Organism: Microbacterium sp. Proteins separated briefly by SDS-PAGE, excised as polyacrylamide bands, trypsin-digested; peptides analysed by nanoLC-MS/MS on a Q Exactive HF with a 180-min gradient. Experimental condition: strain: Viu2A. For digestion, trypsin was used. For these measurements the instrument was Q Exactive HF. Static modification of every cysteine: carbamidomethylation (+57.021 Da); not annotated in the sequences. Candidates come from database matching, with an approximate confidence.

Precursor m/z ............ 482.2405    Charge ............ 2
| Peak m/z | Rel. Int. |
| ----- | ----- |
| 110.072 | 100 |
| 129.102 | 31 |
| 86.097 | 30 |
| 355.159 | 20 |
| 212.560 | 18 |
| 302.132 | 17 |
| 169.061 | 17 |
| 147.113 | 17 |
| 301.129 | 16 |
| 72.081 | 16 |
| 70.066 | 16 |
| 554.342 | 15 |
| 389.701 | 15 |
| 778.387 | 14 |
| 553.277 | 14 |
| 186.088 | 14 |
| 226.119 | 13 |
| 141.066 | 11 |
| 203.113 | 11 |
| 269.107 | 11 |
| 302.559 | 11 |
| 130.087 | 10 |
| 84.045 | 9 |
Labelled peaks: P immonium at 70.066, Q-NH3 immonium at 84.045, y1-H2O at 129.102, y1-NH3 at 130.087, y1 at 147.113, b2-NH3 at 169.061, b2 at 186.088, y6++ at 389.701, y4 at 553.277, y6 at 778.387
Proposed peptide: ANPQMFQK [0.90]
Bond coverage: 3 of 7; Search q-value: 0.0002; Measured neutral mass: 962.466 Da